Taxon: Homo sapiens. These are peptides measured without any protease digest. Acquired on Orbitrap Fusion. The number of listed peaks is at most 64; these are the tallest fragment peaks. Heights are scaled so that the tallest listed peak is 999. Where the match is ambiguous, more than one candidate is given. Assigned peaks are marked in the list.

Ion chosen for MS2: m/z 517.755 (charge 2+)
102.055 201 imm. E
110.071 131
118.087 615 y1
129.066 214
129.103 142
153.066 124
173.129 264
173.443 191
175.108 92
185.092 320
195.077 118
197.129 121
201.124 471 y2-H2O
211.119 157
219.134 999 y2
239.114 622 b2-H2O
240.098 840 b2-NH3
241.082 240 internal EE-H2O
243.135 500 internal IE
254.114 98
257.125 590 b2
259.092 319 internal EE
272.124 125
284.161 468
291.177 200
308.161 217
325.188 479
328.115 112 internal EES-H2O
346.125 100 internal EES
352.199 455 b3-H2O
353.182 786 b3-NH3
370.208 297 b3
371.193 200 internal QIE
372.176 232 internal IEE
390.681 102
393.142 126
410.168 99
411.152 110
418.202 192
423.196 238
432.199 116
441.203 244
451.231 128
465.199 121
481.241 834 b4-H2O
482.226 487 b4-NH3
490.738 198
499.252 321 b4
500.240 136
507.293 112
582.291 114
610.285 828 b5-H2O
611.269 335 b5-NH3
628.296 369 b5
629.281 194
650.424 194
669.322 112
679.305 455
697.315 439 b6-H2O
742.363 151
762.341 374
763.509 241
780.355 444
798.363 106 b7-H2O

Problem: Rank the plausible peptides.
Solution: QQIEESTTV (confidence 99%)